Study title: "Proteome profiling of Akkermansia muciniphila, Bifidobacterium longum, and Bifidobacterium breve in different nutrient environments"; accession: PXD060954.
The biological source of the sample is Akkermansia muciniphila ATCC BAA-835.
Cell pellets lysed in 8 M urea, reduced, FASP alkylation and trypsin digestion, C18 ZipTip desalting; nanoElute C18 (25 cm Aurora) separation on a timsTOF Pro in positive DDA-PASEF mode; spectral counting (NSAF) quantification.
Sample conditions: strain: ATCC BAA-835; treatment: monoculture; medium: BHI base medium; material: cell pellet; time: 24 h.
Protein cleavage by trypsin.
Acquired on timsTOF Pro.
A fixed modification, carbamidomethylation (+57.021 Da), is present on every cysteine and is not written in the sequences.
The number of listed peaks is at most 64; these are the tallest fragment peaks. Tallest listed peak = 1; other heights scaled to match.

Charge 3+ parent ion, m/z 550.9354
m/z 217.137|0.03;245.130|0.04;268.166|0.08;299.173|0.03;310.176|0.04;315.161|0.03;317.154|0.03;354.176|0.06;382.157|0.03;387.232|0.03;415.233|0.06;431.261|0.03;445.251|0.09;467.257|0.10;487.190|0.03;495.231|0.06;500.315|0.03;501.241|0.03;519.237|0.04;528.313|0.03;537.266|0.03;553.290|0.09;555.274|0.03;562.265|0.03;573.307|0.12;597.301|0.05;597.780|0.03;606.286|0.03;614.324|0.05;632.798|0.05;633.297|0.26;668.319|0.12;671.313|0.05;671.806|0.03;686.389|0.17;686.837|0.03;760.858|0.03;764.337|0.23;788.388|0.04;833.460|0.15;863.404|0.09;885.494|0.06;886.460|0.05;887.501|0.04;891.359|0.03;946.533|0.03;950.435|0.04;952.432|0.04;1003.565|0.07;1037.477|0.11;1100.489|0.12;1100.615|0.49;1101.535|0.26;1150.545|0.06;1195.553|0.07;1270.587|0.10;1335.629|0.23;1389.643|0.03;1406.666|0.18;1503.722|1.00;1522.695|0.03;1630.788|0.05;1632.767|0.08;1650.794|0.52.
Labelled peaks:
b2+ 245.130
y2+ 310.176
y5++ 317.154
int PAAN 354.176
int PAANI 467.257
int HDAY 487.190
b5+ 501.241
y9++ 519.237
b6-NH3+ 597.301
b6+ 614.324
y11++ 632.798
y5+ 633.297
y12++ 668.319
b13++ 671.313
y6+ 764.337
b8+ 788.388
y7+ 863.404
y8+ 950.435
y9+ 1037.477
y10+ 1150.545
b12+ 1270.587
y12+ 1335.629
y13-NH3+ 1389.643
y13+ 1406.666
y14+ 1503.722
prec+ 1650.794
Best hit: FPAANISSVMHDAYK
Probability correct: 99%
Calculated mass: 1649.7872 Da
Mass error: -1.7 ppm
Bonds covered: 12 of 14
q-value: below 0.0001
Precursor neutral mass: 1649.784 Da
Stretches of unproven order: H11-D12, Y14-K15